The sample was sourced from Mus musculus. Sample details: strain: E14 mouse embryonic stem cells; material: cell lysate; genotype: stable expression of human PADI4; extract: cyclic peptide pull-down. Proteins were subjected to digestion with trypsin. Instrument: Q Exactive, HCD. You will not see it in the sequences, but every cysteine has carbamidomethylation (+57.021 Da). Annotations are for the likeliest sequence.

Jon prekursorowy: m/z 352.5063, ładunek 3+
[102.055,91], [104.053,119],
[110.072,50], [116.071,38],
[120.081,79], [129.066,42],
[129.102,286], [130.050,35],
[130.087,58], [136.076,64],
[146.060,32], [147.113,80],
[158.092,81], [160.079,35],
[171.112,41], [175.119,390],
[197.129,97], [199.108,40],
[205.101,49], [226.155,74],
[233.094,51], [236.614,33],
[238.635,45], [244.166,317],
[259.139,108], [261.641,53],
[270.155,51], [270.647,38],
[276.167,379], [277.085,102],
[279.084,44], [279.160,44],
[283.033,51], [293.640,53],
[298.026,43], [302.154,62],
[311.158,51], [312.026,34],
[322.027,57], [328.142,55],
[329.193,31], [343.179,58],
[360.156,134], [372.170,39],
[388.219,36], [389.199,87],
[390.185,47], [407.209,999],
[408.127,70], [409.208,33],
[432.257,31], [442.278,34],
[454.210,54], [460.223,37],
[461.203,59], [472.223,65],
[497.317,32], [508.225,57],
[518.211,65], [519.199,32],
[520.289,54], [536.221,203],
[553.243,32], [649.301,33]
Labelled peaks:
175.119,y1 +R
276.167,y2 +T
407.209,y3 +M
520.289,y4 +I
536.221,b4
649.301,b5 +I
158.092,y1-NH3
259.139,y2-NH3
389.199,y3-H2O
390.185,y3-NH3
343.179,b3-CH4SO
472.223,b4-CH4SO
518.211,b4-H2O
519.199,b4-NH3
508.225,a4
205.101,int(MT-CO)
233.094,int(MT)
277.085,int(M[Oxidation]E)
279.084,int(MM[Oxidation])
408.127,int(MM[Oxidation]E)
102.055,imm(E)
104.053,imm(M)
Top hit: KMM[Oxidation]EIMTR
Estimated confidence: uncertain
Could also be: KM[Oxidation]MEIMTR (uncertain)
Observed mass: 1054.497 Da